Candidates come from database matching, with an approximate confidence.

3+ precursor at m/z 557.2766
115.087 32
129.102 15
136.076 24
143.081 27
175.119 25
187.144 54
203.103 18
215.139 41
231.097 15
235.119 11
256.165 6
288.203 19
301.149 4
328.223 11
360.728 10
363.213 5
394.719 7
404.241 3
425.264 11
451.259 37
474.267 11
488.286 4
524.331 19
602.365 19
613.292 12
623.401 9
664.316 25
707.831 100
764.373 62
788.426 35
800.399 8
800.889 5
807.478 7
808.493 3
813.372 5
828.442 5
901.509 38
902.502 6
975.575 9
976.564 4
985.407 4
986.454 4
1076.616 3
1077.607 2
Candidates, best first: {"AALSSVRGDEASSYTR": "90%"}
Modifications: none | Monoisotopic mass: 1668.8067 Da | Share of listed intensity explained: 41% | Bond coverage: 6 of 15 | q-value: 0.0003 | Protein's organism: Mus musculus | Measured neutral mass: 1668.808 Da
Fragment matches:
a2	115.087
imm. Y	136.076
b2	143.081
y1	175.119
b3	256.165
y5	613.292
y12++	664.316
y13++	707.831
y14++	764.373
y7	813.372

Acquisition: Origin (species): Mus musculus. The sample: material: nuclear extract; extract: GFP-trap immunoprecipitate. Enzyme used for proteolysis: trypsin. Which instrument and fragmentation? Q Exactive HF-X and HCD.